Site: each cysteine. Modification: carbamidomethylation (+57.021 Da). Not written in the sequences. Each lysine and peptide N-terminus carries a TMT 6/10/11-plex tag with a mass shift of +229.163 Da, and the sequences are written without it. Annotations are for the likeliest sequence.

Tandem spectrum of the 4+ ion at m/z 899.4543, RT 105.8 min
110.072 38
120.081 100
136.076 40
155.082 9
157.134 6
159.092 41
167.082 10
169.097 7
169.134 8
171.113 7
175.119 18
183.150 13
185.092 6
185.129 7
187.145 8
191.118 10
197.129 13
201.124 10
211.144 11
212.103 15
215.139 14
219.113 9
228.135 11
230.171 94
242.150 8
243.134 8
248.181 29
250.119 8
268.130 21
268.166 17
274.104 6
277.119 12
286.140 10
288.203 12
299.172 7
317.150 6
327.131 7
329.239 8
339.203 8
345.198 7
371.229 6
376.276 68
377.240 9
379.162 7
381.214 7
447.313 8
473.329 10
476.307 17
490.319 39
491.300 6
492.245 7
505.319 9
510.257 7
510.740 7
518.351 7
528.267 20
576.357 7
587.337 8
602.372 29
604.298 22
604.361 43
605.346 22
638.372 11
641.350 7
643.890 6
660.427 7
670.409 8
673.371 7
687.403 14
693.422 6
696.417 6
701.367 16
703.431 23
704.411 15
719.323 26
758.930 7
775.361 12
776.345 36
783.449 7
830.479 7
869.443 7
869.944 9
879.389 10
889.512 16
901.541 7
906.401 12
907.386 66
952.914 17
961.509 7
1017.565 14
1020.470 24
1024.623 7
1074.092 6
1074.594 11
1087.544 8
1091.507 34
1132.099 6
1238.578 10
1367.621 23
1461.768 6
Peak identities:
- 376.276: y1 +K
- 490.319: y2 +N
- 604.361: y3 +N
- 703.431: y4 +V
- 889.512: y5 +W
- 1017.565: y6 +Q
- 604.298: b4
- 775.361: b6 +NG
- 906.401: b7 +M
- 587.337: y3-17
- 268.130: int(PST-18)
- 274.104: int(GDT)
- 286.140: int(PST)
- 528.267: int(PSTIE)
- 641.350: int(PSTIEI)
- 120.081: imm. F
- 159.092: imm. W
- 230.171: intact tag
Proposed peptide: MGADNGMLAFEPSTIEIQAGDTVQWVNNK
ID confidence: 90%
PTMs: only the fixed ones | Calculated monoisotopic mass: 3593.7900 Da | Precursor mass error: -0.5 ppm | Intensity explained: 35% | Organism: Synechococcus elongatus | Precursor neutral mass: 3593.788 Da | Stretches of unproven order: M1-D4, N5-G6, L8-V23

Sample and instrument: Origin (species): Synechococcus elongatus PCC 7942 = FACHB-805. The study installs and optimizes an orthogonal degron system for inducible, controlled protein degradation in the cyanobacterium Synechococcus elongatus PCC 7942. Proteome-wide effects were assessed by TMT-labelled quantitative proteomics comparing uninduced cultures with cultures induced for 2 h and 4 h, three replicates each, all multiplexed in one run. The sample: strain: PCC 7942; method: TMT labelling, nanoLC-MS/MS Q Exactive HF-X, HCD DDA; mixed conditions: uninduced, 2 h induced, 4 h induced degron system (3 replicates each). Digestion enzyme: trypsin.